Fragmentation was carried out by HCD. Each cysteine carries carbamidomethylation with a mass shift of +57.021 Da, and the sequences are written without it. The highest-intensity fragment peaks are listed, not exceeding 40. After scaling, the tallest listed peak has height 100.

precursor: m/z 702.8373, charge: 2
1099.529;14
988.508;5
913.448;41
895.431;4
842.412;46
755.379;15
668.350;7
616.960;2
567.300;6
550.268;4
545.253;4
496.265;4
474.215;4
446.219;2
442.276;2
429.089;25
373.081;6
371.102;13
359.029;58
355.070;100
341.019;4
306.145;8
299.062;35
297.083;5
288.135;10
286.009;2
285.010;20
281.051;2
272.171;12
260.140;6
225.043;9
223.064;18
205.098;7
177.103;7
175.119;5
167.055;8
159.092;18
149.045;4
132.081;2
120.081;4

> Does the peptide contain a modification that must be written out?
None to report.

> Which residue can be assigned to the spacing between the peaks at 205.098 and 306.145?
The distance between the peaks is 101.047, which fits the residue mass of threonine (T), 101.048.

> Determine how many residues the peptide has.
It contains 13 residues.

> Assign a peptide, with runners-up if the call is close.
GFTWASSTASHPR, probability 99%

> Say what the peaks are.
120.081 [imm F], 159.092 [imm W], 175.119 [y1], 177.103 [a2], 205.098 [b2], 272.171 [y2], 288.135 [b3-H2O], 306.145 [b3], 474.215 [b4-H2O], 496.265 [y4], 545.253 [b5-H2O], 550.268 [y10 2+], 567.300 [y5], 668.350 [y6], 755.379 [y7], 842.412 [y8], 895.431 [y9-H2O], 913.448 [y9], 1099.529 [y10]

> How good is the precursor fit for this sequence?
The calculated m/z equals 702.8364; accordingly, the error equals +1.3 ppm.

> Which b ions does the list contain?
b2 and b3.